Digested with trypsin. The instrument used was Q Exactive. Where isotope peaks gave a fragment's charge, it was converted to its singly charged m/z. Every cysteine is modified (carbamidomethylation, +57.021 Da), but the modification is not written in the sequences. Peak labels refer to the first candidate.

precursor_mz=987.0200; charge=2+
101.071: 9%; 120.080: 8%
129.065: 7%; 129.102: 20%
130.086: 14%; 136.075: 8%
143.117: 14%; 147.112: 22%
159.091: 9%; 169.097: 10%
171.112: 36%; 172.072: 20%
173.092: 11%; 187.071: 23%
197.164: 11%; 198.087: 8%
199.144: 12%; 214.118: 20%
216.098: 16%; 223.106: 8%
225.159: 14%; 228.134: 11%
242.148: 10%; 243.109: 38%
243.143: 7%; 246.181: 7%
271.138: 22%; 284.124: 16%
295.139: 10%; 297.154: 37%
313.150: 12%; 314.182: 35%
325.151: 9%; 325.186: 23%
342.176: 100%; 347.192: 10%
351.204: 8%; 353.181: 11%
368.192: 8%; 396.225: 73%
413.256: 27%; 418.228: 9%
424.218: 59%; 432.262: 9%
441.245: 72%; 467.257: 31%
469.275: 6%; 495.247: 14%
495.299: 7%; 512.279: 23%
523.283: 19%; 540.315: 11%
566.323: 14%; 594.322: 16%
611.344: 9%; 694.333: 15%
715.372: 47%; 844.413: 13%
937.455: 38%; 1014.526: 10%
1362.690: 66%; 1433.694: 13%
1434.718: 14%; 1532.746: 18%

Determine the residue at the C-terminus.
Lysine (K)

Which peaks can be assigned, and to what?
147.112 -> y1 +K, 347.192 -> y3 +AE, 418.228 -> y4 +A, 694.333 -> y6 +EF, 937.455 -> y9 +GSV, 1362.690 -> y13, 171.112 -> b2 +VA, 228.134 -> b3 +G, 342.176 -> b4 +N, 441.245 -> b5 +V, 540.315 -> b6 +V, 611.344 -> b7 +A, 129.102 -> y1-H2O, 130.086 -> y1-NH3, 325.151 -> b4-NH3, 424.218 -> b5-NH3, 523.283 -> b6-NH3, 594.322 -> b7-NH3, 143.117 -> a2, 314.182 -> a4, 129.065 -> internal AG, 169.097 -> internal AP, 172.072 -> internal GN, 198.087 -> internal SQ-H2O, 199.144 -> internal VV, 214.118 -> internal NV, 216.098 -> internal SQ, 242.148 -> internal QI, 243.109 -> internal AGN, 271.138 -> internal GNV, 295.139 -> internal PSQ-H2O, 313.150 -> internal PSQ, 101.071 -> immonium Q, 120.080 -> immonium F

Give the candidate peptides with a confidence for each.
VAGNVVAPSQIGSVEFAAEK [confident, 99%]

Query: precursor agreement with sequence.
The m/z should be 987.0206 in theory, so the error is -0.6 ppm.

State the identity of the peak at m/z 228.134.
The ion at m/z 228.134 is b3, corresponding to the first 3 residues (VAG), charge 1+.

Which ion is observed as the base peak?
The m/z 342.176 peak is b4, meaning the first 4 residues (VAGN), charge 1+.

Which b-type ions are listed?
b2, b3, b4, b5, b6 and b7.